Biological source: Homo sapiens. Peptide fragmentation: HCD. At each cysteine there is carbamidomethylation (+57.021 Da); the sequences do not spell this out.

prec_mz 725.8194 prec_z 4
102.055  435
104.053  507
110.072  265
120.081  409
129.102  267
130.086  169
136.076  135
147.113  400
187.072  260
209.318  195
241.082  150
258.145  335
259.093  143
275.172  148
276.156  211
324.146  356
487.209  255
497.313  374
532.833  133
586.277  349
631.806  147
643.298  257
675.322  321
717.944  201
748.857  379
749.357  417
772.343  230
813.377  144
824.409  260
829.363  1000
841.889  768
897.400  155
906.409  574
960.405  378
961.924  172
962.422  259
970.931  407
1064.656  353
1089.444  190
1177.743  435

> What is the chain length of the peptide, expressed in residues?
Length: 25 residues.

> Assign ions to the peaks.
147.11 = y1; 276.16 = y2; 631.81 = y11²⁺; 675.32 = y12²⁺; 748.86 = y13²⁺; 813.38 = y14²⁺; 841.89 = y15²⁺; 970.93 = y17²⁺; 324.15 = b2; 487.21 = b3; 586.28 = b4; 643.30 = b5; 772.34 = b6; 829.36 = b7; 960.41 = b8; 1089.44 = b9; 129.10 = y1-H2O; 130.09 = y1-NH3; 258.15 = y2-H2O; 897.40 = y16-H2O²⁺; 961.92 = y17-H2O²⁺; 962.42 = y17-NH3²⁺; 187.07 = internal GE; 241.08 = internal EE-H2O; 259.09 = internal EE; 102.06 = immonium E; 104.05 = immonium M; 110.07 = immonium H; 120.08 = immonium F; 136.08 = immonium Y; 749.36 = y13²⁺ isotope

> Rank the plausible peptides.
HWYVGEGMEEGEFSEAREDMAALEK
Match probability: 0.98
Not ruled out: none found

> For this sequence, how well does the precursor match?
The deviation from the calculated m/z of 725.8180 is +1.9 ppm.